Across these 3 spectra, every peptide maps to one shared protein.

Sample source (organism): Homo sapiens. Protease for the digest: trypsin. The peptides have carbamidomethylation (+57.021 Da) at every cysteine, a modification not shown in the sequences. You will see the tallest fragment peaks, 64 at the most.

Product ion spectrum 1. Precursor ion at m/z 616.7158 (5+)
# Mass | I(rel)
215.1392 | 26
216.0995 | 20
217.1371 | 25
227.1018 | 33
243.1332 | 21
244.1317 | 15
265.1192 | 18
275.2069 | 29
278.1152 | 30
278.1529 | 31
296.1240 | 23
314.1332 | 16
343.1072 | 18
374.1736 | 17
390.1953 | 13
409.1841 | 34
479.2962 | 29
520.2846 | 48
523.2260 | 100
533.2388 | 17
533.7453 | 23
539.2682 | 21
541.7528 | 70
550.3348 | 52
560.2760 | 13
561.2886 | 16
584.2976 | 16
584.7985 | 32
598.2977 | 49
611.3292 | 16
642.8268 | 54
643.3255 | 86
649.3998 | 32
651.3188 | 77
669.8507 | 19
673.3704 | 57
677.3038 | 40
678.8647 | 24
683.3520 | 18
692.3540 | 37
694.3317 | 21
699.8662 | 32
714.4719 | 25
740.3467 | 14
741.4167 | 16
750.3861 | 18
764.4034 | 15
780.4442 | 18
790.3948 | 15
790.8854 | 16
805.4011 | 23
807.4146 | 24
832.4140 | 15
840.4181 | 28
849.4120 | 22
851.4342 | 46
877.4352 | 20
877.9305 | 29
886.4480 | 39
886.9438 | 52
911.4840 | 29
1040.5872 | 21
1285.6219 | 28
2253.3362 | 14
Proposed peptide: HAAENPGKYNILGTNTIMDKMMVAGFKK
Confidence: 99%
Lower-ranked matches: none
Ion assignments:
mz,ion
275.2069,y(2)
479.2962,y(4)
550.3348,y(5)
649.3998,y(6)
217.1371,y(6)³⁺
780.4442,y(7)
911.4840,y(8)
520.2846,y(9)²⁺
1285.6219,y(11)
643.3255,y(11)²⁺
699.8662,y(12)²⁺
750.3861,y(13)²⁺
807.4146,y(14)²⁺
886.4480,y(16)²⁺
409.1841,b(4)
523.2260,b(5)
677.3038,b(7)
805.4011,b(8)
541.7528,b(10)²⁺
598.2977,b(11)²⁺
683.3520,b(13)²⁺
790.8854,b(15)²⁺
561.2886,b(16)³⁺
849.4120,y(15)-NH3²⁺
877.4352,y(16)-H2O²⁺
877.9305,y(16)-NH3²⁺
533.2388,b(10)-NH3²⁺
832.4140,b(16)-H2O²⁺
215.1392,int. TI
216.0995,int. TN
278.1152,int. YN
673.3704,int. PGKYNI
886.9438,y(16)²⁺ isotope

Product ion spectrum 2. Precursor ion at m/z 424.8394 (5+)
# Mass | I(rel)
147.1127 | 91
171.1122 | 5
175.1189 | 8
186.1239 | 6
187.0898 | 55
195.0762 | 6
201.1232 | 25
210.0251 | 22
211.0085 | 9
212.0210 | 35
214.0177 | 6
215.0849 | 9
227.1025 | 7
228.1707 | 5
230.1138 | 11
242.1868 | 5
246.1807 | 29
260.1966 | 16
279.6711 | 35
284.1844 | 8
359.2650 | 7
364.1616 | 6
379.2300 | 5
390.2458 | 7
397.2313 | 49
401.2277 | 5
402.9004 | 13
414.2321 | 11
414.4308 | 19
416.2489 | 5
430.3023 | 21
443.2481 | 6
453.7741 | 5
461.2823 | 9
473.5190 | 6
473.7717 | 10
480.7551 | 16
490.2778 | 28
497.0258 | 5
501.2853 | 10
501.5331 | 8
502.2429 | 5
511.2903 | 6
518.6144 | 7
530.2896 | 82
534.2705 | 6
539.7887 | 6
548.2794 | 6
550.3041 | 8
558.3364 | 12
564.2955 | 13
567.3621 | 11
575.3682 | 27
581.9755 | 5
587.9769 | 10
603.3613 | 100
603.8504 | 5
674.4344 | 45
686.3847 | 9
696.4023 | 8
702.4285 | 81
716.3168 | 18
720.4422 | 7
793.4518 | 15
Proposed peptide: TQKKAEVEGKDLPEHAVLK
Confidence: 99%
Lower-ranked matches: none
Ion assignments:
mz,ion
147.1127,y(1)
260.1966,y(2)
359.2650,y(3)
430.3023,y(4)
567.3621,y(5)
284.1844,y(5)²⁺
696.4023,y(6)
793.4518,y(7)
397.2313,y(7)²⁺
453.7741,y(8)²⁺
511.2903,y(9)²⁺
603.8504,y(11)²⁺
402.9004,y(11)³⁺
230.1138,b(2)
686.3847,b(6)
550.3041,b(10)²⁺
443.2481,b(12)³⁺
518.6144,b(14)³⁺
564.2955,b(15)³⁺
587.9769,b(16)³⁺
242.1868,y(2)-H2O
364.1616,int. PEH
414.2321,int. VEGK
534.2705,int. PEHAV

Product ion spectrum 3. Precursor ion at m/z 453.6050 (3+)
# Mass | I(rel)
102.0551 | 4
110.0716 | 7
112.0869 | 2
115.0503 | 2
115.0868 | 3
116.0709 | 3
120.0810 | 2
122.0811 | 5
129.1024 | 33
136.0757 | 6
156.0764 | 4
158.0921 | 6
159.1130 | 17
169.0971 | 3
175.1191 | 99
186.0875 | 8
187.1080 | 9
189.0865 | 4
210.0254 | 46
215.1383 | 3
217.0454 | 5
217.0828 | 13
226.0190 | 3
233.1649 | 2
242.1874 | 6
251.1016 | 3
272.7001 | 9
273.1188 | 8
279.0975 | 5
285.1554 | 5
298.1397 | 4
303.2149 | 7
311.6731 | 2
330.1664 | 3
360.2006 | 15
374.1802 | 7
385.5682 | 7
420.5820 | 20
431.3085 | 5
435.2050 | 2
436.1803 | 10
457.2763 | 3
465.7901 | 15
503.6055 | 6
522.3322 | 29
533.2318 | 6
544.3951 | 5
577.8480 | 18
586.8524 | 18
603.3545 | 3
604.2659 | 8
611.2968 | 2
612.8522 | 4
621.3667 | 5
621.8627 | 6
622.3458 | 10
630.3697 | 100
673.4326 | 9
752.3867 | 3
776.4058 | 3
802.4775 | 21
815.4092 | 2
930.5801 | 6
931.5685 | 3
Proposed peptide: VSELKEELKKR
Confidence: 99%
Lower-ranked matches: none
Ion assignments:
mz,ion
175.1191,y(1)
303.2149,y(2)
431.3085,y(3)
544.3951,y(4)
272.7001,y(4)²⁺
673.4326,y(5)
802.4775,y(6)
930.5801,y(7)
465.7901,y(7)²⁺
522.3322,y(8)²⁺
586.8524,y(9)²⁺
630.3697,y(10)²⁺
420.5820,y(10)³⁺
187.1080,b(2)
815.4092,b(7)
158.0921,y(1)-NH3
457.2763,y(7)-NH3²⁺
577.8480,y(9)-H2O²⁺
621.3667,y(10)-H2O²⁺
169.0971,b(2)-H2O
298.1397,b(3)-H2O
159.1130,a(2)
189.0865,int. SE-CO
217.0828,int. SE
242.1874,int. LK
330.1664,int. SEL
102.0551,imm E
112.0869,imm R-NH3
621.8627,y(10)-H2O²⁺ isotope

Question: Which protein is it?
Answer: Heterogeneous nuclear ribonucleoprotein U (HNRNPU, Q00839).

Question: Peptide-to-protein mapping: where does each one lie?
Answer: VSELKEELKKR (13-23), HAAENPGKYNILGTNTIMDKMMVAGFKK (517-544), TQKKAEVEGKDLPEHAVLK (617-635).

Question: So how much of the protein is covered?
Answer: They cover 7% of the protein, 58 of its 825 residues.